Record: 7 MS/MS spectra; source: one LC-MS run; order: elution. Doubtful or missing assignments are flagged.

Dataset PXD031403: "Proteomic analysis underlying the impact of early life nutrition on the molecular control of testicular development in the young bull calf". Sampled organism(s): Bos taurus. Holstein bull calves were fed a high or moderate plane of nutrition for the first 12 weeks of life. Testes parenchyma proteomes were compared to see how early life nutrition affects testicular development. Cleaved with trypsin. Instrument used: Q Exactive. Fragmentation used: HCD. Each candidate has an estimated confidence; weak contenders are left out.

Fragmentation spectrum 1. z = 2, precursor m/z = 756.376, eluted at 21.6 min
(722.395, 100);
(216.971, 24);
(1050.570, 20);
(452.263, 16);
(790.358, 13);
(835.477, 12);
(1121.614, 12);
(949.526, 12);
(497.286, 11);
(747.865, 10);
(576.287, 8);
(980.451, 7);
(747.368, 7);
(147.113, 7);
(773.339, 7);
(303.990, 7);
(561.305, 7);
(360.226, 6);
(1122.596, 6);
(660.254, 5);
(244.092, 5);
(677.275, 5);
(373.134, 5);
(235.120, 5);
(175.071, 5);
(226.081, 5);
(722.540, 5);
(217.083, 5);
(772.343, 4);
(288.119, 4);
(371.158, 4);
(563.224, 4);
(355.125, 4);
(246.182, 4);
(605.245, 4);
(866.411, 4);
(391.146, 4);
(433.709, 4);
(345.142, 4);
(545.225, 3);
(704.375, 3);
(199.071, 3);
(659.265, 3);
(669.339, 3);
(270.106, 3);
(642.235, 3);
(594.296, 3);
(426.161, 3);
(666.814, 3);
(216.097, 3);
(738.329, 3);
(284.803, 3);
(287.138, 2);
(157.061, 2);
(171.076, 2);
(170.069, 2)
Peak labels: [(147.113, "y(1)"), (157.061, "b(2)-H2O"), (175.071, "b(2)"), (199.071, "internal SE-H2O"), (216.097, "internal TN"), (217.083, "internal SE"), (244.092, "b(3)-H2O"), (246.182, "y(2)"), (270.106, "internal SEA-H2O"), (287.138, "internal ATN"), (288.119, "internal SEA"), (360.226, "y(3)"), (373.134, "b(4)-H2O"), (391.146, "b(4)"), (497.286, "y(4)"), (545.225, "b(6)-H2O"), (561.305, "y(10)^2"), (563.224, "b(6)"), (576.287, "internal PQHNV"), (659.265, "b(7)-H2O"), (660.254, "b(7)-NH3"), (669.339, "y(12)^2"), (677.275, "b(7)"), (722.395, "y(6)"), (747.368, "parent-H2O^2"), (747.865, "parent-NH3^2"), (772.343, "b(8)-H2O"), (773.339, "b(8)-NH3"), (790.358, "b(8)"), (835.477, "y(7)"), (949.526, "y(8)"), (1050.570, "y(9)"), (1121.614, "y(10)")]
Candidates, best first: {"SSSEATNIPQHNVK": "99%"}
Organism: Bos taurus

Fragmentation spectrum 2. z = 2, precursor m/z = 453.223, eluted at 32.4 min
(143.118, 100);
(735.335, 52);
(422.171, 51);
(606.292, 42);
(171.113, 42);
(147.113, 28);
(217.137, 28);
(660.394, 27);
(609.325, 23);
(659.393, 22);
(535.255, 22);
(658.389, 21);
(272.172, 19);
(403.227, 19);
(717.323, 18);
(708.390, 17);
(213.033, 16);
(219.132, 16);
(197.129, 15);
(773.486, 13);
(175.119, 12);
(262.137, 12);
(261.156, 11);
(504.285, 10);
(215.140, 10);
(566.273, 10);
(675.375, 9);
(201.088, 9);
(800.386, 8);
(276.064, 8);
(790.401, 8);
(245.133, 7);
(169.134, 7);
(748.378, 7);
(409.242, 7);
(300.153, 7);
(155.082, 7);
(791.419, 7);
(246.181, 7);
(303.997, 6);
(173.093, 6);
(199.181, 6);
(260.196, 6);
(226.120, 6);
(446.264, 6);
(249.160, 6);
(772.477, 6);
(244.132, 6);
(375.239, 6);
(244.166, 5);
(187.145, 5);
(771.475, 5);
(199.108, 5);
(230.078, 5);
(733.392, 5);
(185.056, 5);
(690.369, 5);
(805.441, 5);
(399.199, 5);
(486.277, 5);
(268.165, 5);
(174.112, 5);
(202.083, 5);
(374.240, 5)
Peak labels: [(143.118, "a(2)"), (147.113, "y(1)"), (171.113, "b(2)"), (173.093, "internal EA-CO"), (201.088, "internal EA"), (244.132, "y(2)-H2O"), (262.137, "y(2)"), (276.064, "internal C[Carbamidomethyl]D"), (300.153, "b(3)"), (422.171, "y(3)"), (535.255, "y(4)"), (606.292, "y(5)"), (717.323, "y(6)-H2O"), (735.335, "y(6)")]
Candidates, best first: {"GLEAIC[Carbamidomethyl]DK": "99%"}
Organism: Bos taurus

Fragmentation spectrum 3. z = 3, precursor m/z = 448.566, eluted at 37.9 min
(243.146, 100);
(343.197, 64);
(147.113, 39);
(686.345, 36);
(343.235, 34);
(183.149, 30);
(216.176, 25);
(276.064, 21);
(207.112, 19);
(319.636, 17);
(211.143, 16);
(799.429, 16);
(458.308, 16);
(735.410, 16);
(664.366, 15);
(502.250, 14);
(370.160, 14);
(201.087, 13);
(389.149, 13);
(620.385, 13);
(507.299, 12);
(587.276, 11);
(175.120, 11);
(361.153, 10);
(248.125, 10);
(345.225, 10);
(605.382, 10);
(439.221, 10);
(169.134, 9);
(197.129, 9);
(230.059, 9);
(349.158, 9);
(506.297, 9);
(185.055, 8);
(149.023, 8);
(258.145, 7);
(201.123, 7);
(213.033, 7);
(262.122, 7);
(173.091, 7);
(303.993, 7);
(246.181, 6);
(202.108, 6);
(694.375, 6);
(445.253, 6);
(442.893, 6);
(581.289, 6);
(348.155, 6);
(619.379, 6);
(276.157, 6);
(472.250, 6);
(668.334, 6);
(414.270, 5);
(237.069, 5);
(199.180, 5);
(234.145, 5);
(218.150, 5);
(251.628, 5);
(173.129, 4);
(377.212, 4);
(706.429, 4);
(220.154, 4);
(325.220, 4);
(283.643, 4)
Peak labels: [(175.120, "y(1)"), (262.122, "b(4)^2"), (319.636, "b(5)^2"), (345.225, "y(3)"), (361.153, "b(6)-H2O^2"), (370.160, "b(6)^2"), (442.893, "parent-NH3^3"), (458.308, "y(4)"), (605.382, "y(5)"), (706.429, "y(6)")]
Candidates, best first: {"NRDHDTFLAVR": "80%"}
Further peaks fit a co-eluting peptide: C[Carbamidomethyl]DLYPVK, charge 2, m/z 447.72; its peaks: y(1) 147.113, y(2) 246.181, b(2) 276.064, y(3) 343.235, b(3) 389.149, y(4) 506.297, y(5) 619.379

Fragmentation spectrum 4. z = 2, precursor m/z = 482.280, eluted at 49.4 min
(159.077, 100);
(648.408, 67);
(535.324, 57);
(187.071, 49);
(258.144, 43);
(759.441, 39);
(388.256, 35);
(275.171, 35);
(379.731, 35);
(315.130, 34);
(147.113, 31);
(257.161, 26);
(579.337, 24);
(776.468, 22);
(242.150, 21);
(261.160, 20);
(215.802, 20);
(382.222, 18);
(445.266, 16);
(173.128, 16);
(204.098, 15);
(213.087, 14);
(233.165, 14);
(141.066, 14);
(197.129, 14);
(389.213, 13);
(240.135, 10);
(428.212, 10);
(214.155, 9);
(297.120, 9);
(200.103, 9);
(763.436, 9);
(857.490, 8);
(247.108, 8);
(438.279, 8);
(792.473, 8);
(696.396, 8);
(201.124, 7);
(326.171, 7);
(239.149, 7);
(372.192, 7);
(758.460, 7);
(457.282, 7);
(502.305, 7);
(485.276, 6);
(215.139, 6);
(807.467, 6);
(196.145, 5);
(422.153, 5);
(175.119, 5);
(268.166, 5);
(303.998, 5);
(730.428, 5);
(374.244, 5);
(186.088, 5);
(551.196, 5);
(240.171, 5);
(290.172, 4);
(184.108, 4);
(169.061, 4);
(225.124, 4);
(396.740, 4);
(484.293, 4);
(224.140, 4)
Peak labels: [(147.113, "y(1)"), (173.128, "a(2)"), (201.124, "b(2)"), (382.222, "y(7)^2"), (763.436, "y(7)")]
Candidates, best first: {"SLPDLPPPK": "85%"}
Organism: Bos taurus
Further peaks fit a co-eluting peptide: DAQLFIQK, charge 2, m/z 481.77; its peaks: b(2) 187.071, y(2) 275.171, b(3) 315.130, y(3) 388.256, b(4) 428.212, y(4) 535.324, y(5) 648.408, y(6) 776.468

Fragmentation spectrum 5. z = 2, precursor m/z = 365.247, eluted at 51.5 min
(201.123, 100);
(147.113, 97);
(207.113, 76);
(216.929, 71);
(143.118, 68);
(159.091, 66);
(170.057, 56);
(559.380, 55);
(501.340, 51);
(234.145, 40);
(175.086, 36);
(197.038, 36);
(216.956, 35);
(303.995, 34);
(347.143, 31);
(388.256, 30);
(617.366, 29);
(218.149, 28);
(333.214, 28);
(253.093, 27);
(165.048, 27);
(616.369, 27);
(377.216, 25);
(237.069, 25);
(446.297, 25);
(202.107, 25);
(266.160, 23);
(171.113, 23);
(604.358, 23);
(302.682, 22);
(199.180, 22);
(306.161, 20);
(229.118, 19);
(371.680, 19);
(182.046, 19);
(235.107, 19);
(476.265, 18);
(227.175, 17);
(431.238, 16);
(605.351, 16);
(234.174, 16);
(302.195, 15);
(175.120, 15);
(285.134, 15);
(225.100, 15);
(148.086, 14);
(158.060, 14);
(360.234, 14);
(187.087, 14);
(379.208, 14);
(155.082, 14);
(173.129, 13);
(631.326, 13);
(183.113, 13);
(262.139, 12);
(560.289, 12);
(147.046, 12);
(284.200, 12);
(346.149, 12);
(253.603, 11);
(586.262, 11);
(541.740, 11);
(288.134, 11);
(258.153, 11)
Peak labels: [(143.118, "a(2)"), (147.113, "y(1)"), (171.113, "b(2)"), (234.145, "y(2)"), (284.200, "b(3)"), (333.214, "y(3)"), (446.297, "y(4)"), (559.380, "y(5)")]
Candidates, best first: {"GLLIVSK": "95%"}
Organism: Bos taurus

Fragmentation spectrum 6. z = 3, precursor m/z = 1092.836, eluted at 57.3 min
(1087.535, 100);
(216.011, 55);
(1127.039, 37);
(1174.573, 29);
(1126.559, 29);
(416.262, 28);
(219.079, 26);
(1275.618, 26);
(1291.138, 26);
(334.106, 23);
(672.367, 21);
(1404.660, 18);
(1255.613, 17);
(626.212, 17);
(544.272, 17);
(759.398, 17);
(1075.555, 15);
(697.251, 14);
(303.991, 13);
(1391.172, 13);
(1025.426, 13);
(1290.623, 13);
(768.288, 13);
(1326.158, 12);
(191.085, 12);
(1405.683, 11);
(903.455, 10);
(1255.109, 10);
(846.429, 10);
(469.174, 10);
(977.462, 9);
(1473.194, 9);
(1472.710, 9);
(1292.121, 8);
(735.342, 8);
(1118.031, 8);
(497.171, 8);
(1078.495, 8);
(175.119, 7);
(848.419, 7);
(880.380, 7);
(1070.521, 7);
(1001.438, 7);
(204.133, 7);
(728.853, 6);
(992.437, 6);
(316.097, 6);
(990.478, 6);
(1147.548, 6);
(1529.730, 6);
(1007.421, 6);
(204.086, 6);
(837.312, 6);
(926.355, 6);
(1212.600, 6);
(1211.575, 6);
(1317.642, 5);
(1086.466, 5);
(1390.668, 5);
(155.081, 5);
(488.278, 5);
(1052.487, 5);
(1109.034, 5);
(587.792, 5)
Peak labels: [(155.081, "b(2)-CH4SO"), (191.085, "a(2)"), (204.133, "y(2)"), (219.079, "b(2)"), (316.097, "b(3)-H2O"), (334.106, "b(3)"), (469.174, "a(4)"), (488.278, "y(5)"), (497.171, "b(4)"), (544.272, "y(12)^2"), (587.792, "y(13)^2"), (626.212, "b(5)"), (672.367, "y(7)"), (697.251, "b(6)"), (759.398, "y(8)"), (768.288, "b(7)"), (837.312, "b(8)-H2O"), (846.429, "y(9)"), (880.380, "b(17)^2"), (903.455, "y(10)"), (926.355, "b(9)"), (990.478, "y(11)"), (992.437, "b(19)-H2O^2"), (1001.438, "b(19)^2"), (1007.421, "b(10)-H2O"), (1025.426, "b(10)"), (1070.521, "y(12)-NH3"), (1086.466, "b(21)-H2O^2"), (1087.535, "y(12)"), (1118.031, "y(23)-NH3^2"), (1126.559, "y(23)^2"), (1174.573, "y(13)"), (1255.109, "y(26)^2"), (1255.613, "y(26)^2 M+1"), (1275.618, "y(14)"), (1290.623, "y(27)^2"), (1317.642, "y(28)-NH3^2"), (1326.158, "y(28)^2"), (1390.668, "y(29)^2"), (1391.172, "y(29)^2 M+1"), (1404.660, "y(15)"), (1529.730, "y(31)^2")]
Candidates, best first: {"M[Oxidation]ADYEAASAVPHATAEQLETSPSGSSPSGNLGK": "99%"}
Organism: Bos taurus

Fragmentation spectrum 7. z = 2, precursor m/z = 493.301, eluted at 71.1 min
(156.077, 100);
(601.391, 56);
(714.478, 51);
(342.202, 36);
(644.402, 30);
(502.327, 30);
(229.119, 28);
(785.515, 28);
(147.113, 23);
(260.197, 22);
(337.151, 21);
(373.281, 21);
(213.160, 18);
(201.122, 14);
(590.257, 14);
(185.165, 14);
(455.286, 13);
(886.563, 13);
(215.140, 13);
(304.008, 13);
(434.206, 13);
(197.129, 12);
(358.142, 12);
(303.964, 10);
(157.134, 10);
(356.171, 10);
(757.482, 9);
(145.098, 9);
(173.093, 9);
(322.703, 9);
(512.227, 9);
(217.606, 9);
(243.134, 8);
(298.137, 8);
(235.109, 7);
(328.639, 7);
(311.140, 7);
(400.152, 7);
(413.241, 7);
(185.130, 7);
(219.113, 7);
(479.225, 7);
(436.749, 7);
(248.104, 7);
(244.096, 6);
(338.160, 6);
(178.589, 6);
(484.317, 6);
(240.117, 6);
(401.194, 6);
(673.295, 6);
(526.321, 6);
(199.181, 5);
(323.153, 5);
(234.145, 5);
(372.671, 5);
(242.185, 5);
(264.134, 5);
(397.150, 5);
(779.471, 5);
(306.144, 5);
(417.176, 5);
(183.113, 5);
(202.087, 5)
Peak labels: [(147.113, "y(1)"), (201.122, "a(2)"), (229.119, "b(2)"), (234.145, "y(2)"), (322.703, "y(6)^2"), (342.202, "b(3)"), (644.402, "y(6)"), (757.482, "y(7)")]
Candidates, best first: {"LDLPVITSK": "99%"}